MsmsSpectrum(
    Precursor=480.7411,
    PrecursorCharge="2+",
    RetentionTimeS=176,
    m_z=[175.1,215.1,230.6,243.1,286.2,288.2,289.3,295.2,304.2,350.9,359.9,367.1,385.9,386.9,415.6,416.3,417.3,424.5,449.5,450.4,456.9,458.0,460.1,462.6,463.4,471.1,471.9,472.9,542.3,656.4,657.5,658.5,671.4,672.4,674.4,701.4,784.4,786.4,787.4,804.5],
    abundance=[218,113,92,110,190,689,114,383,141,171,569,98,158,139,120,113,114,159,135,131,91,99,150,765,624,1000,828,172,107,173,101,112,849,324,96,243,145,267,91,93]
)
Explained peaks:
175.1	y1
304.2	y2
460.1	y3
295.2	y4^2+
359.9	y5^2+
424.5	y6^2+
243.1	b2
786.4	b6
701.4	y5-NH3
215.1	a2
286.2	y2-H2O or y4-H2O^2+
787.4	b6 iso1
Candidate peptides:
- LEEERER	0.75
- EIEERER	0.15
Neutral mass: 959.468 Da

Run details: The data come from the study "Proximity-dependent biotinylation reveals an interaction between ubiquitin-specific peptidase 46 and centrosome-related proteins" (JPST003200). Taxon: Mus musculus. Experimental condition: strain: Neuro2a; material: cells; treatment: biotin; extract: streptavidin pull-down, SDS-PAGE gel slice, in-gel trypsin digest; method: nanoLC C18, LTQ-Orbitrap Velos Pro, data-dependent CID. The peptides come from proteins digested with trypsin. The fragment scans are low resolution (about ±0.5 m/z).